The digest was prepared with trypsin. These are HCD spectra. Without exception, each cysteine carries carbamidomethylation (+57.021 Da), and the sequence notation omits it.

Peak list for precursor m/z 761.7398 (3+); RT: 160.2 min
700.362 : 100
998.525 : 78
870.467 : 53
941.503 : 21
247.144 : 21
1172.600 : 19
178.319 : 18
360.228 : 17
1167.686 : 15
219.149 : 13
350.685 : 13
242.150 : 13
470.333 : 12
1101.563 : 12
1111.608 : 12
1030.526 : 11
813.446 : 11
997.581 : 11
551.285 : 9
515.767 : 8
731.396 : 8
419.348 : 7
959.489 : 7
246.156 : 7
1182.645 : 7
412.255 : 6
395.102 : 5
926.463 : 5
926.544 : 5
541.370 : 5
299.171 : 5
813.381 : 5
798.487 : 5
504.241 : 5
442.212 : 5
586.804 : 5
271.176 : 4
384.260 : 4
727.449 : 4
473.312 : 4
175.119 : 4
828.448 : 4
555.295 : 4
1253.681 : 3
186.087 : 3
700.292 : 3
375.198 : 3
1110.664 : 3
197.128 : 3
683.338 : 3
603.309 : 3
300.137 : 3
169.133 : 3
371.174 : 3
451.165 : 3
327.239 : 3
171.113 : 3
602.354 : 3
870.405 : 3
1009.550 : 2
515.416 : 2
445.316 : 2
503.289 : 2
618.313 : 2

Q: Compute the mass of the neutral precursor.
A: The expression (m/z − 1.00728) × 3 evaluates to 2282.198 Da.

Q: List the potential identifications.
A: VFLIEEPMAAAIGAGLPVEEAR 99%

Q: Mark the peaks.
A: y6 (700.362), y10 (998.525), y8 (870.467), y9 (941.503), b2 (247.144), b11 (1172.600), b3 (360.228), a2 (219.149), y6++ (350.685), int AIG (242.150), b10 (1101.563), y11 (1111.608), b9 (1030.526), y7 (813.446), b6 (731.396), b8 (959.489), y2 (246.156), y12 (1182.645), int IGAG (299.171), y4 (504.241), int PMAAA (442.212), b4 (473.312), y1 (175.119), b7 (828.448), int PMAAAI (555.295), y13 (1253.681), int GAG (186.087), y3 (375.198), int PV (197.128), y6-NH3 (683.338), y5 (603.309), int PMA (300.137), int PV-CO (169.133), int PMAA (371.174), int IG (171.113), b5 (602.354), a4 (445.316), int FLIE (503.289)

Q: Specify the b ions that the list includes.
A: b2, b3, b4, b5, b6, b7, b8, b9, b10 and b11.